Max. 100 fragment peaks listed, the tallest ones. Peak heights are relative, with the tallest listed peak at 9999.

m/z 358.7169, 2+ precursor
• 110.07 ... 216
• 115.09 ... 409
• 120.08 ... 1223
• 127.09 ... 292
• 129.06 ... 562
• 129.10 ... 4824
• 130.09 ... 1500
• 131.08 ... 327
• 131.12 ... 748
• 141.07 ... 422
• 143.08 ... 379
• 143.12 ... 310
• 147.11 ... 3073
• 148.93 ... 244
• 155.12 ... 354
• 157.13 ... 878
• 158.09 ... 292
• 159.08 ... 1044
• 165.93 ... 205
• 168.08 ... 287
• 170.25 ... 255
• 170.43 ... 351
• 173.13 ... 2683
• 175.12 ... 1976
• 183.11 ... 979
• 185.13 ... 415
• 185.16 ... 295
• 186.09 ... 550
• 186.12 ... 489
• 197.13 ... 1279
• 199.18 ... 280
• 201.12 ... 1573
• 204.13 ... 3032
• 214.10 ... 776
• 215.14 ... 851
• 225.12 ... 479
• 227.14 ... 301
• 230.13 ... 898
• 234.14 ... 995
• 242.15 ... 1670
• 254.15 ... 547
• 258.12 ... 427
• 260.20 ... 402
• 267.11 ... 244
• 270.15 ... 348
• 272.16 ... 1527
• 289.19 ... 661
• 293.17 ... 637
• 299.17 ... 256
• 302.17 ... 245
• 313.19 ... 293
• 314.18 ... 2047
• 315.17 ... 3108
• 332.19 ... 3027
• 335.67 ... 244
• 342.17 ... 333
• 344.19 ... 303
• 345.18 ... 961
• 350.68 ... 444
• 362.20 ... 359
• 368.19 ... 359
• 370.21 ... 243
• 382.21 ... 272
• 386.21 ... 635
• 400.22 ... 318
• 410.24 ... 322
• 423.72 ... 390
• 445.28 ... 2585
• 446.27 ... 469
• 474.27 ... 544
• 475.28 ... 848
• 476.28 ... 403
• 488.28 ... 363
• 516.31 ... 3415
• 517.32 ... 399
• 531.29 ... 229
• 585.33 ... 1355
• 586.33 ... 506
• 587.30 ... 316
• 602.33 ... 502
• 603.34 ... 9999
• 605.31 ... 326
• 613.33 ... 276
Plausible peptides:
1) ISALQGK (confidence 99%)
PTMs: none
Error: -5.0 ppm
Intensity explained: 67%
Cleavages seen: 6 of 6
Observed mass: 715.419 Da
Fragment annotation: 129.10 [y(1)-H2O] | 130.09 [y(1)-NH3] | 131.08 [int(SA-CO)] | 141.07 [int(SA-H2O)] | 147.11 [y(1)] | 157.13 [int(AL-CO)] | 158.09 [int(QG-CO)] | 159.08 [int(SA)] | 173.13 [a(2)] | 183.11 [b(2)-H2O] | 185.13 [int(AL)] | 186.09 [int(QG)] | 186.12 [y(2)-H2O] | 201.12 [b(2)] | 204.13 [y(2)] | 242.15 [int(LQ)] | 254.15 [b(3)-H2O] | 272.16 [b(3)] | 293.17 [y(6)-H2O^2] | 313.19 [int(ALQ)] | 314.18 [y(3)-H2O] | 315.17 [y(3)-NH3] | 332.19 [y(3)] | 370.21 [int(ALQG)] | 400.22 [int(SALQ)] | 445.28 [y(4)] | 516.31 [y(5)] | 585.33 [y(6)-H2O] | 603.34 [y(6)]

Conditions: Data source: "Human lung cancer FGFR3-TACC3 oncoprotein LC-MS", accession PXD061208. Species: Homo sapiens. Sample conditions: strain: A549; material: cell lysate immunoprecipitate; extract: anti-FLAG immunoprecipitation. Digested with trypsin. Setup: Orbitrap Exploris 480, HCD.